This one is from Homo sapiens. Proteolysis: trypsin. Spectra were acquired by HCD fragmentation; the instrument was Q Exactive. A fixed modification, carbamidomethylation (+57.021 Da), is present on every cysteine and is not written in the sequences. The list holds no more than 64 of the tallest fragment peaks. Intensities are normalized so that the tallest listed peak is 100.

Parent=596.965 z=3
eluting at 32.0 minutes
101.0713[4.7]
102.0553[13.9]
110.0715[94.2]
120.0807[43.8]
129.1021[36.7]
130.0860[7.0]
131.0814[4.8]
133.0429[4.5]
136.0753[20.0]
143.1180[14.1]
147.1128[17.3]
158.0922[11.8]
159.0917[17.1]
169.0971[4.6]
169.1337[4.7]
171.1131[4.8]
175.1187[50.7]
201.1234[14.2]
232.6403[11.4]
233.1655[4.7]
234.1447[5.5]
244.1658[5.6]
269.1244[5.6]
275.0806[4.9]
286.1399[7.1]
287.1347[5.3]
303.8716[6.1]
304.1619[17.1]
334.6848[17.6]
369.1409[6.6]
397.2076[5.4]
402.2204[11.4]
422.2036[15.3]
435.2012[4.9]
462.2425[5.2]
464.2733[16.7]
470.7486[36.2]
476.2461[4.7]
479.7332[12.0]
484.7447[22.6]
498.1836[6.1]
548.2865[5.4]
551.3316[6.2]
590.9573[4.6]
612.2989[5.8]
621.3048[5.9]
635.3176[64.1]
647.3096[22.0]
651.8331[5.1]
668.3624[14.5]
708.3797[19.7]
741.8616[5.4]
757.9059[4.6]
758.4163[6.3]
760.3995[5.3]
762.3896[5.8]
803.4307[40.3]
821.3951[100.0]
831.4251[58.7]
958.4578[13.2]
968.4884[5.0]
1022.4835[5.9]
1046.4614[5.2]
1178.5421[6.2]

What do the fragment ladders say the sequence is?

Taking the precursor at m/z 596.965 with its charge of 3+, we get a neutral mass of 1787.873 Da.

Take water plus a proton (19.018) as the start and read the y series from the C-terminus:
y1 175.1187: +156.1009 = R
y2 304.1619: +129.0432 = E
y3 435.2012: +131.0393 = M
y4 548.2865: +113.0853 = L/I
y5 635.3176: +87.0311 = S
y6 821.3951: +186.0775 = W
y7 958.4578: +137.0627 = H
y9 1178.5421: +220.0843 = a gap that may be G + Y (this step gives no order)
Spacing between the final y ion and MH+: 610.34 = a stretch of undetermined residues

b fragments, read from the N-terminus, starting with one proton (1.007):
b ion 464.2733: +463.2660 = a stretch of undetermined residues
b ion 668.3624: +204.0891 = a gap that may be F + G (this step gives no order)
b ion 831.4251: +163.0627 = Y
b ion 968.4884: +137.0633 = H

From b 464.2733, y 1178.5421 and the neutral mass: 147.07 = F
From b 668.3624, y 1178.5421 and the neutral mass: 57.02 = G

Together the steps give {463.2660}FGYHWSLMER, with each open stretch written as its mass. L stands for leucine or isoleucine, which have the same mass.

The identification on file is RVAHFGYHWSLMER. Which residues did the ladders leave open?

The gap of 463.2660 is RVAH, calculated 463.266.
The peptide's calculated mass is 1787.868 Da.

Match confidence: 0.99
What each peak is: 175.1187 [y1]; 304.1619 [y2]; 435.2012 [y3]; 548.2865 [y4]; 635.3176 [y5]; 821.3951 [y6]; 958.4578 [y7]; 479.7332 [y7++]; 1178.5421 [y9]; 464.2733 [b4]; 232.6403 [b4++]; 668.3624 [b6]; 334.6848 [b6++]; 831.4251 [b7]; 968.4884 [b8]; 484.7447 [b8++]; 621.3048 [b10++]; 158.0922 [y1-NH3]; 287.1347 [y2-NH3]; 120.0807 [b2-NH3++]; 612.2989 [b10-H2O++]; 803.4307 [a7]; 590.9573 [parent-H2O+++]; 143.1180 [int VA-CO]; 171.1131 [int VA]; 201.1234 [int SL]; 102.0553 [imm E]; 110.0715 [imm H]; 136.0753 [imm Y]; 159.0917 [imm W]